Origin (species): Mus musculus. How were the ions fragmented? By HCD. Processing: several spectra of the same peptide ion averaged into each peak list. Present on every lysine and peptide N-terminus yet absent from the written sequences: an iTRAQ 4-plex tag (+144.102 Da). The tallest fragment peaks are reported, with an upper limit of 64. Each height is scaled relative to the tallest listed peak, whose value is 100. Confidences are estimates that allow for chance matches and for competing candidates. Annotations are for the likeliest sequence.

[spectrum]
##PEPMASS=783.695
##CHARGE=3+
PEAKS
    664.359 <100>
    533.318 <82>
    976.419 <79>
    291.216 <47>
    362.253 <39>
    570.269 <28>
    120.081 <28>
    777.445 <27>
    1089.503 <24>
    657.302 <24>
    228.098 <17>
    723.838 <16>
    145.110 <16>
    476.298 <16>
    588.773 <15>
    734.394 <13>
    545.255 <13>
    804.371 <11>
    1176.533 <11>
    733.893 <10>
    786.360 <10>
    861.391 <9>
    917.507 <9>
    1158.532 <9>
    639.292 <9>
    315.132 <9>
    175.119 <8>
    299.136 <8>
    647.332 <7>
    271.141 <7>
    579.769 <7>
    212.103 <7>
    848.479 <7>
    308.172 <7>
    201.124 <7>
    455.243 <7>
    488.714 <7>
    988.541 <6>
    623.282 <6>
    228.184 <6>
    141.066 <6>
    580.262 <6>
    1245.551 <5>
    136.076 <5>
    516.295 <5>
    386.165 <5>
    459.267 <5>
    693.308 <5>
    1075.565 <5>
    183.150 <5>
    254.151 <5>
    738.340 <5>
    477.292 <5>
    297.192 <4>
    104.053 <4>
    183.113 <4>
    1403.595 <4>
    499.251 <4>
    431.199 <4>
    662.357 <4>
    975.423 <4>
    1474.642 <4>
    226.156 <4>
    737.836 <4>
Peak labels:
  664.359 y5
  533.318 y4
  976.419 b7
  291.216 y1
  362.253 y2
  570.269 b3
  120.081 immonium F
  777.445 y6
  1089.503 b8
  657.302 b4
  145.110 tag ion
  476.298 y3
  804.371 b5
  1176.533 b9
  786.360 b5-H2O
  861.391 b6
  917.507 y8-H2O
  1158.532 b9-H2O
  639.292 b4-H2O
  647.332 y5-NH3
  848.479 y7
  308.172 b1
  201.124 internal-LS
  455.243 b2
  988.541 y9-H2O
  1245.551 b10-H3PO4
  136.076 immonium Y
  516.295 y4-NH3
  459.267 y3-NH3
  1075.565 y10-H3PO4
  104.053 immonium M
  183.113 internal-LS-H2O
Match: YFDSFGDLSS[+79.9663]ASAIMGNAK
Confidence: low
Other possibilities: YFDSFGDLSSAS[+79.9663]AIMGNAK, low
Protein's organism: Mus musculus